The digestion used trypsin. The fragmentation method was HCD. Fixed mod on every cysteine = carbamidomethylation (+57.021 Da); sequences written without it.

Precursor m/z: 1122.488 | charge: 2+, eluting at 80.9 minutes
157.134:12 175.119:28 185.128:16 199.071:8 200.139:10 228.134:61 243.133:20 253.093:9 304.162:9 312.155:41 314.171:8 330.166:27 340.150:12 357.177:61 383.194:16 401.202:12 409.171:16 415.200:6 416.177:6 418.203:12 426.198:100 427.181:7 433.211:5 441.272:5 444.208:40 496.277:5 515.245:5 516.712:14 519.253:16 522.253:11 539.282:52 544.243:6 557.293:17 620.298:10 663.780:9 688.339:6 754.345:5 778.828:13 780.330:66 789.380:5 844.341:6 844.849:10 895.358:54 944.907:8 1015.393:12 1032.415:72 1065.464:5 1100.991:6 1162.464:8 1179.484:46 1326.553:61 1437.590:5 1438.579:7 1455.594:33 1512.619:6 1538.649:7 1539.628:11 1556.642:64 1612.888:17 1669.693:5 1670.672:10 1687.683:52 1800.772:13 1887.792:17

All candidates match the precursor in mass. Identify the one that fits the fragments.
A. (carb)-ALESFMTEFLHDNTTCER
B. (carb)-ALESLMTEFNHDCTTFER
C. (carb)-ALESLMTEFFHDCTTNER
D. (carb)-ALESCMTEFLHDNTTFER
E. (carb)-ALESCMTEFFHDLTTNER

C.

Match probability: 99%
Assignments:
y1+: 175.119
a2+: 200.139
b2+: 228.134
int(LE): 243.133
int(HD): 253.093
y2+: 304.162
int(LES-H2O): 312.155
int(LES): 330.166
b3+: 357.177
y3+: 418.203
b4-H2O+: 426.198
int(SLMT): 433.211
b4+: 444.208
y4+: 519.253
b5-H2O+: 539.282
b5+: 557.293
y5+: 620.298
y10++: 663.780
b6+: 688.339
y12++: 778.828
y6+: 780.330
b7+: 789.380
y13++: 844.341
y13++ isotope: 844.849
y7+: 895.358
y8-NH3+: 1015.393
y8+: 1032.415
y17++: 1065.464
y9-NH3+: 1162.464
y9+: 1179.484
y10+: 1326.553
y11-H2O+: 1437.590
y11-NH3+: 1438.579
y11+: 1455.594
y12-NH3+: 1539.628
y12+: 1556.642
y13+: 1687.683
y14+: 1800.772
y15+: 1887.792